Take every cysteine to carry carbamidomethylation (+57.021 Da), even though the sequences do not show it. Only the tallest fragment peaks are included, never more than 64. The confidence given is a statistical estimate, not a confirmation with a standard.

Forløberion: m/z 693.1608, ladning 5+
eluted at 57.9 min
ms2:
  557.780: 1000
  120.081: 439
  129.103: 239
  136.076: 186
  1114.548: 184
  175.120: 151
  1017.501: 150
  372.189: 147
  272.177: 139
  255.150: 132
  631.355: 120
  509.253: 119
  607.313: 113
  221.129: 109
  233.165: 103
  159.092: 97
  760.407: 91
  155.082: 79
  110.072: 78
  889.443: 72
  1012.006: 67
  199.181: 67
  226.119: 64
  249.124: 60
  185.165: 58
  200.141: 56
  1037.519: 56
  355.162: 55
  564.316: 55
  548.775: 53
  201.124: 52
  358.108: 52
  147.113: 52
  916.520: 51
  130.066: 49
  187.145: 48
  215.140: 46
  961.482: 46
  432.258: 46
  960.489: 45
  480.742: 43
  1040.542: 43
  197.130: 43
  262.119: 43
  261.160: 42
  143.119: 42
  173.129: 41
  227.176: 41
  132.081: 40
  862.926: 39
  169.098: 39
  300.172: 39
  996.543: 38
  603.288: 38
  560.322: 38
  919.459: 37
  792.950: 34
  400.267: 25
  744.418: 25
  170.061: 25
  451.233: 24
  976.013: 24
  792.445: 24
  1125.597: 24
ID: WLTDEDTRNLKEIFFNILVPGAEEAQKER (90%)
Bonds covered: 11 of 28
Species: Homo sapiens
Measured neutral mass: 3460.768 Da
Residues whose order the peaks leave open: W1-L2, T3-N16, K27-E28
Fragment matches: 120.081 = F immonium | 155.082 = internal-PG | 159.092 = W immonium | 175.120 = y1+ | 187.145 = internal-LT-CO | 197.130 = internal-VP | 199.181 = internal-IL-CO | 215.140 = internal-LT | 226.119 = internal-PGA | 227.176 = internal-IL | 233.165 = internal-IF-CO | 261.160 = internal-IF | 262.119 = internal-FN | 272.177 = a2+ | 300.172 = b2+ | 355.162 = internal-PGAE | 372.189 = y10+++ | 432.258 = y3+ | 480.742 = y8++ | 509.253 = y9++ | 548.775 = y10-H2O++ | 557.780 = y10++ | 560.322 = y4+ | 607.313 = y11++ | 631.355 = y5+ | 889.443 = y7+ | 1012.006 = b16++ | 1017.501 = y9+ | 1114.548 = y10+

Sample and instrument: Source organism: Homo sapiens. enzyme=trypsin. Fragmentation = HCD.